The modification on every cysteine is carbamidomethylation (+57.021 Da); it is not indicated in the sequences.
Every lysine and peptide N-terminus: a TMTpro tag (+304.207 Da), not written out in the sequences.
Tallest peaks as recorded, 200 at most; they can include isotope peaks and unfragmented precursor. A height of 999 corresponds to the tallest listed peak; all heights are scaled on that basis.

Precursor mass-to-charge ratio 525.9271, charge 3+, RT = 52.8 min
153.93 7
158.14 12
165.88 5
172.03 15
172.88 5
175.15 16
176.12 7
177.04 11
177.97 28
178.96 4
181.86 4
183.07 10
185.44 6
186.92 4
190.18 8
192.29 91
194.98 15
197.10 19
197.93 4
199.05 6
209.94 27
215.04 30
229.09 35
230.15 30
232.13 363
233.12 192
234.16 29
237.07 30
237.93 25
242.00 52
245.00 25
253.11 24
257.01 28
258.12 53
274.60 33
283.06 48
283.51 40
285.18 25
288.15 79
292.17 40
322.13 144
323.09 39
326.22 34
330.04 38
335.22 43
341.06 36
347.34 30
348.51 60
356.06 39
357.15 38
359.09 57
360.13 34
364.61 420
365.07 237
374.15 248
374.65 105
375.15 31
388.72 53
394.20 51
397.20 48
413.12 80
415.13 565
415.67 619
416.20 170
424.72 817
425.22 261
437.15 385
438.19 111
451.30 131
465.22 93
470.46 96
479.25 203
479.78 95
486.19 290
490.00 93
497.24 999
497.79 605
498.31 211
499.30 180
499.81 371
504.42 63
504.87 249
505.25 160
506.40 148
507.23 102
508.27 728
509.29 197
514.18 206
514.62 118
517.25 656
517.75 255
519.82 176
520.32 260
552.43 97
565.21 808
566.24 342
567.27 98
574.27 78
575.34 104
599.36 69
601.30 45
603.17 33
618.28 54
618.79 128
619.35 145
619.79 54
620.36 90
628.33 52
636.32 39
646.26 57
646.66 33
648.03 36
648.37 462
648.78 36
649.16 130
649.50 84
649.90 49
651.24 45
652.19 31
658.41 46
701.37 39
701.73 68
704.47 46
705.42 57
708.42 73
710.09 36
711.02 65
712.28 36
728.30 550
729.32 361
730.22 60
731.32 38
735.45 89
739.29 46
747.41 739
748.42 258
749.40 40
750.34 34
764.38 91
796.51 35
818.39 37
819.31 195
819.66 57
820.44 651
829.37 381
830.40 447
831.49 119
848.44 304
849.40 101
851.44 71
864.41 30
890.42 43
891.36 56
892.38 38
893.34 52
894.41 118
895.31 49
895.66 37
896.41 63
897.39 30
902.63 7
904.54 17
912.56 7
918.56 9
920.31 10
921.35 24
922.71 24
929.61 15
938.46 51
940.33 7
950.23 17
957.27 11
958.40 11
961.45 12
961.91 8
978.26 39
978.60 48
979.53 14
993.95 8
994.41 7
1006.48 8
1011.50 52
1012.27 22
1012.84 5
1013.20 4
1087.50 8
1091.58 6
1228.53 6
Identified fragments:
m/z 322.13: y2
m/z 364.61: y5 2+
m/z 415.13: y6 2+
m/z 424.72: b5 2+
m/z 437.15: y3
m/z 438.19: y3 M+1
m/z 497.24: b6-H2O 2+
m/z 505.25: a2
m/z 565.21: y4
m/z 566.24: y4 M+1
m/z 618.79: b8-H2O 2+
m/z 648.37: b3
m/z 728.30: y5
m/z 747.41: b4
m/z 748.42: b4 M+1
m/z 829.37: y6
m/z 830.40: b5-H2O
m/z 831.49: b5-H2O M+1
m/z 848.44: b5
m/z 849.40: b5 M+1
m/z 1011.50: b6
Possible sequences: {"DLDVTYQDM(ox)R": "confident, 99%"}
Mods: oxidation on M9; Chemical formula: C60[13C]7H107N15[15N]2O24S; Mass error: +1.5 ppm; Matched intensity: 37%; Backbone bonds with an ion: 6 of 9; Taxon: Streptomyces formicae; Order not shown by the fragments: D1-D3, M9-R10

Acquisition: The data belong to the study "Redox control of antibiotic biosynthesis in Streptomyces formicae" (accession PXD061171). Species: Streptomyces formicae. Experimental condition: material: whole-cell biomass; medium: SFM agar; time: 5 days growth. Digestion of the proteins employed trypsin. Spectra were recorded on Orbitrap Eclipse using CID fragmentation. Low-resolution MS/MS; allow 0.5 m/z on fragment masses.